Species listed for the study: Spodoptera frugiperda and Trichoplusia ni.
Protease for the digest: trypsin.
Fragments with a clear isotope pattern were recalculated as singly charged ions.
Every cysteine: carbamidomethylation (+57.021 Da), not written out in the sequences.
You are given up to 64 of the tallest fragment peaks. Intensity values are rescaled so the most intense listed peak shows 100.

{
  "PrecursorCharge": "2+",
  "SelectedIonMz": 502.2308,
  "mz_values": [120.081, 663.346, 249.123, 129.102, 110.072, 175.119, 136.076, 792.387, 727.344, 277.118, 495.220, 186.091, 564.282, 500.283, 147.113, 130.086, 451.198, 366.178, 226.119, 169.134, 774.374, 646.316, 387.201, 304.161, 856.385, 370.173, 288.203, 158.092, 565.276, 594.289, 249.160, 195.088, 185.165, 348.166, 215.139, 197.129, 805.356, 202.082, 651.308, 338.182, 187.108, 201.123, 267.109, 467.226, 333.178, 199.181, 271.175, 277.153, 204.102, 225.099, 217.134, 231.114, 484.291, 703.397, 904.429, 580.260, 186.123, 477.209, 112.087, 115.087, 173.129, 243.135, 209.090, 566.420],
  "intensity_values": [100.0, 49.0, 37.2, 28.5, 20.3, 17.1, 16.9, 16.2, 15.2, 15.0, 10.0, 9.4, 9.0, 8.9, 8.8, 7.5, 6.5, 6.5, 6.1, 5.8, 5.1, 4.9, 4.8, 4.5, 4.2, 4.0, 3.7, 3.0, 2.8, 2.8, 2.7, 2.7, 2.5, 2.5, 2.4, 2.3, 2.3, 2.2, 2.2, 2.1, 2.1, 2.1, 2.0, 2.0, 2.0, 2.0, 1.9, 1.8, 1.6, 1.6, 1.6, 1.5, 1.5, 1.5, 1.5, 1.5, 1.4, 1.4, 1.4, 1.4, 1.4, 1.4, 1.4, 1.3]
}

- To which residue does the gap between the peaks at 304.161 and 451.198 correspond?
  Taking the difference yields 147.037, in agreement with methionine (M) with oxidation, residue mass 147.035.

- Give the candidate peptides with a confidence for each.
  FEYLM(ox)ER [high, 99%]

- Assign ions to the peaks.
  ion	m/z
Imm-R-NH3	112.09
Imm-F	120.08
Imm-Y	136.08
y1-NH3	158.09
y1	175.12
a2	249.12
int. YL-CO	249.16
b2	277.12
int. YL	277.15
y2	304.16
y3-CH4SO	387.20
y3	451.20
y4-CH4SO	500.28
y4	564.28
y5-CH4SO	663.35
y5	727.34
y6-CH4SO	792.39
y6	856.39

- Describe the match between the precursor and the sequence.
  The theoretical value, m/z 502.2313, yields a relative error of -1.0 ppm.

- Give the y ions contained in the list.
  y1, y2, y3, y4, y5 and y6.

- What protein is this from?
  Pre-mRNA-splicing factor SYF1 (LOC118273730, A0A2H1X083, Spodoptera frugiperda), residues 331 to 337; it is shared, with other genes numbering 1.

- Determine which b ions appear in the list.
  b2.